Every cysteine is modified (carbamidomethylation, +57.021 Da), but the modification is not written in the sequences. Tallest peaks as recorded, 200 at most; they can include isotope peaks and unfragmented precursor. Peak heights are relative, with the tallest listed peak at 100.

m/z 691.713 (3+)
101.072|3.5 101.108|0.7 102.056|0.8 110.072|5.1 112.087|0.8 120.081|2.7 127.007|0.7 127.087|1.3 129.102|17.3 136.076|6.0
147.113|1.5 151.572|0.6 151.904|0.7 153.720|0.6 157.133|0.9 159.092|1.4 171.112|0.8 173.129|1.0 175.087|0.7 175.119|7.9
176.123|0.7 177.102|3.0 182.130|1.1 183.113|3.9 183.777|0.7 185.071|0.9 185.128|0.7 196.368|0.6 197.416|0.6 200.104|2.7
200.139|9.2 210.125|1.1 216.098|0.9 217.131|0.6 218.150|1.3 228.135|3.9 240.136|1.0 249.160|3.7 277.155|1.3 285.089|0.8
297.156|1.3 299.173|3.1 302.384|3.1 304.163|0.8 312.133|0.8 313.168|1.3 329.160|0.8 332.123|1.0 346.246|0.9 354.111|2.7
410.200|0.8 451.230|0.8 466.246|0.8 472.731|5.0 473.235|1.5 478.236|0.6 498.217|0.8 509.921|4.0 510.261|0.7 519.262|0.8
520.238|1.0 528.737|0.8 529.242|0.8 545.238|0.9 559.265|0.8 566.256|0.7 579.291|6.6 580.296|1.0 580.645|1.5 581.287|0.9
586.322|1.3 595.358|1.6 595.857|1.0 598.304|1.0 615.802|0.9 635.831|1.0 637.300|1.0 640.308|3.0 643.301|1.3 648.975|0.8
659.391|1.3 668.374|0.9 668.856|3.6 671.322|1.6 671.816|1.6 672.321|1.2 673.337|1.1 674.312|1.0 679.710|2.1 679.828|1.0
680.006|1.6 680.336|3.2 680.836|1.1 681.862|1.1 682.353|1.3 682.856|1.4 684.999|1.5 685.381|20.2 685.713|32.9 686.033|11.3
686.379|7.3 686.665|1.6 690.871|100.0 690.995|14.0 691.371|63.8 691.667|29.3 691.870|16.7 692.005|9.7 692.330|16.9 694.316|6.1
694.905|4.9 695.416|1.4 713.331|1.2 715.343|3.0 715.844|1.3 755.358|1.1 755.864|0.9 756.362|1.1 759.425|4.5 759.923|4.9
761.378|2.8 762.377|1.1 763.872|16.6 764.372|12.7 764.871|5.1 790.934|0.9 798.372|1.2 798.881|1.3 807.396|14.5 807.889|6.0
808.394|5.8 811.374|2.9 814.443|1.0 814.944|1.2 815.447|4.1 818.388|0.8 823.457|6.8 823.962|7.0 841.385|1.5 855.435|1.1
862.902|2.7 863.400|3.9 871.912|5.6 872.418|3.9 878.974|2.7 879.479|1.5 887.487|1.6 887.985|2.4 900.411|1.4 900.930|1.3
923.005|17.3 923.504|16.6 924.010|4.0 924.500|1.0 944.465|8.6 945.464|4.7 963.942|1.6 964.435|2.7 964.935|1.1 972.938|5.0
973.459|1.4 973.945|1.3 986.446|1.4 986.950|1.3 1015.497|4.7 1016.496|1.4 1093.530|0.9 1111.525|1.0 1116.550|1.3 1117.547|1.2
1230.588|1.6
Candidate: QVAQQEAQRAQFLVEKAK with an M+1 precursor (confidence 90%)
Formula: C90H150N28O28
Protein: Prohibitin-2 (PHB2, Q99623)
Residues: 201-218
Neutral mass: 2072.117 Da (M+1 peak)
Order not shown by the fragments: Q1-V2, R9-E15
Interpreted peaks: 147.113: y1 | 218.150: y2 | 346.246: y3 | 595.358: y10++ | 659.391: y11++ | 694.905: y12++ | 759.425: y13++ | 823.457: y14++ | 887.487: y15++ | 923.005: y16++ | 228.135: b2 | 299.173: b3 | 129.102: y1-H2O | 814.443: y14-H2O++ | 814.944: y14-NH3++ | 878.974: y15-NH3++ | 210.125: b2-H2O | 410.200: b4-NH3 | 855.435: b15-NH3++ | 101.072: a1 | 200.139: a2 | 685.381: precursor-H2O+++ | 101.108: imm(K) | 102.056: imm(E) | 112.087: imm(R-NH3) | 120.081: imm(F) | 595.857: y10++ iso1 | 685.713: precursor-H2O+++ iso1 | 759.923: y13++ iso1 | 815.447: y14-NH3++ iso1 | 823.962: y14++ iso1 | 879.479: y15-NH3++ iso1 | 887.985: y15++ iso1 | 923.504: y16++ iso1 | 924.010: y16++ iso2

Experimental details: The sample derives from Homo sapiens. Sample conditions: material: cultured breast cancer cells; fraction: 01. Proteolysis was carried out with trypsin. Fragmented using HCD.